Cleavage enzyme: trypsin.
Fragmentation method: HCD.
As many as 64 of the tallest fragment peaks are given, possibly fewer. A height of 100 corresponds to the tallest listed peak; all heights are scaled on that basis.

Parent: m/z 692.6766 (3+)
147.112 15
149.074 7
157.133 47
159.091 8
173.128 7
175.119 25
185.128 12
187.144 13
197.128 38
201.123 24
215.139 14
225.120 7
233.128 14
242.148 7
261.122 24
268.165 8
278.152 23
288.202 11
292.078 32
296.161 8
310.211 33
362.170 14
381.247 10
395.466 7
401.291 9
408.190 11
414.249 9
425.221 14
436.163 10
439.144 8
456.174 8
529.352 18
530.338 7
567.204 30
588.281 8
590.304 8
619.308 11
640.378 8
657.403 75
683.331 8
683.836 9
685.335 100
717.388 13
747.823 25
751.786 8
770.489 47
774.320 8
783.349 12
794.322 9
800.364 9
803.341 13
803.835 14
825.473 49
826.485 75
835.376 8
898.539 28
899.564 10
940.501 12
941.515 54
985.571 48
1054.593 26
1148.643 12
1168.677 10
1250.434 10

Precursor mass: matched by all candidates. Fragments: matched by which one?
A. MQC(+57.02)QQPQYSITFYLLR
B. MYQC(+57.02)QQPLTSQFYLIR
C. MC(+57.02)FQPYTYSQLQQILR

Selected: C, MC(+57.02)FQPYTYSQLQQILR. Match counts for b and y ions: 3 for A, 3 for B and 12 for C.

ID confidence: 90%
Peak identities: 657.40: y5 | 985.57: y8 | 770.49: y6 | 292.08: b2 | 567.20: b4 | 898.54: y7 | 175.12: y1 | 529.35: y4 | 362.17: int(PYT) | 1148.64: y9 | 288.20: y2 | 436.16: int(C(+57.02)FQ) | 401.29: y3 | 439.14: b3 | 640.38: y5-NH3